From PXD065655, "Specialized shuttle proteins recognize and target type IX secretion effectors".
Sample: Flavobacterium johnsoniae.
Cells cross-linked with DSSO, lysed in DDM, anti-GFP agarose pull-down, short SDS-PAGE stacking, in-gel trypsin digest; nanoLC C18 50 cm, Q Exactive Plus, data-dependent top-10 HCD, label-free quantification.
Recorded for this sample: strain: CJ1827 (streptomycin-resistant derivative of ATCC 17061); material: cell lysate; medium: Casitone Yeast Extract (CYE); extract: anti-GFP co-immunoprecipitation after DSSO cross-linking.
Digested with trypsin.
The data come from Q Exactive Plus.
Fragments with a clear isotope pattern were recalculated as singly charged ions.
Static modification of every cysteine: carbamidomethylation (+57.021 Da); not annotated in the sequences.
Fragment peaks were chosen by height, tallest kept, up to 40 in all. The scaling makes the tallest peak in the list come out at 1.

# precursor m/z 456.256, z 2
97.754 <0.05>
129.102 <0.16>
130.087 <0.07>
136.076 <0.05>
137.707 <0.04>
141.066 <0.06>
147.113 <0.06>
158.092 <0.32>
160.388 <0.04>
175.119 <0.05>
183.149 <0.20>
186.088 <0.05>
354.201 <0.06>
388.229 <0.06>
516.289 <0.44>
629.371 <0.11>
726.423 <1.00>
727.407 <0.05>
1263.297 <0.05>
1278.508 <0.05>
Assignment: NAPIQVNR
Probability: 0.99
Modifications: none
Matched intensity: 68%
Bonds covered: 5 of 7
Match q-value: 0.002
Residues whose order the peaks leave open: N1-A2, V6-N7
Fragment annotation: [(175.119, "y1"), (388.229, "y3"), (516.289, "y4"), (629.371, "y5"), (726.423, "y6"), (186.088, "b2"), (158.092, "a2")]